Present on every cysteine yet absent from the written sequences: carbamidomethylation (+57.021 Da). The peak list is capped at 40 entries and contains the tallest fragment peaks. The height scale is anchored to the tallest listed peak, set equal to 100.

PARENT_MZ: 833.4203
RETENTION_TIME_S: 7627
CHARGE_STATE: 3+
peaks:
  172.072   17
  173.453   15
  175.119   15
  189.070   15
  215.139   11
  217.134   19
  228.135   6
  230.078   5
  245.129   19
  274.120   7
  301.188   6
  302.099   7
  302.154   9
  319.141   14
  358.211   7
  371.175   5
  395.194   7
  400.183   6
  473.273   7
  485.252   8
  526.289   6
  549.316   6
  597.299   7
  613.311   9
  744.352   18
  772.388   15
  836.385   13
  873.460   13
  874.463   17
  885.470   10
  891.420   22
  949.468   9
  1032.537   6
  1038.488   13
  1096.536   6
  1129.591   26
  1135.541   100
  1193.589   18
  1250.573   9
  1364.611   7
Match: ELSTLMETSISLPFITM[+15.9949]DATGPK 90%
Calculated monoisotopic mass: 2497.2332 Da
Matched intensity: 27%
Bond coverage: 6 of 22
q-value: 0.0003
Organism: Fusobacterium nucleatum
Precursor neutral mass: 2497.239 Da
Assignments:
301.188  y3+
473.273  y5+
836.385  y8+
949.468  y9+
1096.536  y10+
1193.589  y11+
597.299  y11++
228.135  y5-H2O++
772.388  y8-CH4SO+
885.470  y9-CH4SO+
1032.537  y10-CH4SO+
1129.591  y11-CH4SO+
526.289  b5-H2O+
215.139  a2+

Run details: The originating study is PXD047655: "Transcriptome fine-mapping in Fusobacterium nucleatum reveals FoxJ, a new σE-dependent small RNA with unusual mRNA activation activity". Organism of origin: Fusobacterium nucleatum subsp. nucleatum ATCC 23726. Sample details: strain: ATCC 23726; material: cells; genome: NZ_CP028109.1. The protein sample was treated with trypsin for digestion. Instrument: Orbitrap Fusion; fragmentation: HCD.